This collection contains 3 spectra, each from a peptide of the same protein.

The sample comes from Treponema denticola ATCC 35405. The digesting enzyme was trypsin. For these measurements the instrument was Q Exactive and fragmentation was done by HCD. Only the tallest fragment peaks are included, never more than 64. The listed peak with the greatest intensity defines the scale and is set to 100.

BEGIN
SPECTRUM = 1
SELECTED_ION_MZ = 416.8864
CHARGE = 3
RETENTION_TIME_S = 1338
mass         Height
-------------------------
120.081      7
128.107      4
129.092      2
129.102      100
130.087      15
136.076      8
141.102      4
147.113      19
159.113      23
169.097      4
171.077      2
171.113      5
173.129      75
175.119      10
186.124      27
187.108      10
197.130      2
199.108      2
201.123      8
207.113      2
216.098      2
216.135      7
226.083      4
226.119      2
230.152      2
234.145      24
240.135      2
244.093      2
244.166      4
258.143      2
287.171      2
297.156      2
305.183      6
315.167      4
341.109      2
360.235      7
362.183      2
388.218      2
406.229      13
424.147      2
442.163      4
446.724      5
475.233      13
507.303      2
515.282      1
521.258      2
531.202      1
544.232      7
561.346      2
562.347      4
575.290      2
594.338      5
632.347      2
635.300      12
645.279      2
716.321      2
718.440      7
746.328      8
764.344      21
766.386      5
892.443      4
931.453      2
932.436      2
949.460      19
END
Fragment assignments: y1-H2O 129.102, y1-NH3 130.087, y1 147.113, a2 159.113, b2-H2O 169.097, b2 187.108, y2-H2O 216.135, y2 234.145, internal SIG-H2O 240.135, internal SIG 258.143, y3-H2O 287.171, internal GKE-H2O 297.156, y3 305.183, internal GKE 315.167, y4-H2O 388.218, y4 406.229, y8 2+ 446.724, y9 2+ 475.233, y5 521.258, y11 2+ 575.290, y6 635.300, y7-H2O 746.328, y7 764.344, y8 892.443, y9-H2O 931.453, y9-NH3 932.436, y9 949.460
Top hit: VSIGKENDTASK
Est. probability: 0.99

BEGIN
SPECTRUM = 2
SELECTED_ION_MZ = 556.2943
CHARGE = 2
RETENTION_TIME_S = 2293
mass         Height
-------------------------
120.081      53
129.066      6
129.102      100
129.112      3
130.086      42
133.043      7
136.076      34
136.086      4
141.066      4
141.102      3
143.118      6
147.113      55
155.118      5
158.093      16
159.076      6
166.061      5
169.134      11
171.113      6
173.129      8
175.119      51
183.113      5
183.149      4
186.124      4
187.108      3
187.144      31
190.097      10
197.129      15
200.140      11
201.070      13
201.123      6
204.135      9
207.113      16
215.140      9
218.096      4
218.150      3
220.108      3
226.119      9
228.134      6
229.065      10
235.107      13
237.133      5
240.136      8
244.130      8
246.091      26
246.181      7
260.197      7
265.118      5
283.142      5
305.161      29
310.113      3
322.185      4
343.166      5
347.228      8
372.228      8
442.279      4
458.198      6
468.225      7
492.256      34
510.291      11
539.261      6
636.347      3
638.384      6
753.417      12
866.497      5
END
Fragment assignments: y1-H2O 129.102, y1-NH3 130.086, imm Y 136.076, y1 147.113, a2 218.096, b2-NH3 229.065, b2 246.091, y2 246.181, y3 347.228, y4 510.291, y5 638.384, y6 753.417, y7 866.497
Top hit: MNIDKYTVK
Est. probability: 0.99

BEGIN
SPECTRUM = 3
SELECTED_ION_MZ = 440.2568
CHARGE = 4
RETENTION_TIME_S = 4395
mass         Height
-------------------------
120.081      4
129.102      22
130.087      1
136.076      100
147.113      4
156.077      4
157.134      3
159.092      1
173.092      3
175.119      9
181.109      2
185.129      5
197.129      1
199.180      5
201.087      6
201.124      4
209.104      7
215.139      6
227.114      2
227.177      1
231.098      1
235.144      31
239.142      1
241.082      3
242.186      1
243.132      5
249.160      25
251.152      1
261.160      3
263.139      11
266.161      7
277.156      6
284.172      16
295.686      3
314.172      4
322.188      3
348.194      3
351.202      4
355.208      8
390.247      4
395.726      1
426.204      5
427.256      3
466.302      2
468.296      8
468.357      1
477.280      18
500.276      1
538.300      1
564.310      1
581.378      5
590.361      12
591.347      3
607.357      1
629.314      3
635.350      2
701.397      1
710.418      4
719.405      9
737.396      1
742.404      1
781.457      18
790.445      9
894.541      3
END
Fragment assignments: y1 175.119, a2 199.180, b2 227.177, y4 2+ 239.142, y5 2+ 295.686, y6-H2O 2+ 351.202, b6-NH3 2+ 355.208, y3 390.247, y7 2+ 395.726, b4 468.357, y4 477.280, y5 590.361, y6-H2O 701.397, y6 719.405, y7 790.445
Top hit: LLKLEEELAELSSKR
Est. probability: 0.99

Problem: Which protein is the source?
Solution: Chaperone protein ClpB (clpB, Q73K92).

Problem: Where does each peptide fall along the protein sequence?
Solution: MNIDKYTVK (1-9), VSIGKENDTASK (427-438), LLKLEEELAELSSKR (441-455).

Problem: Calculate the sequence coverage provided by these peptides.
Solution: Residue count: 36 covered of 859 total (4%).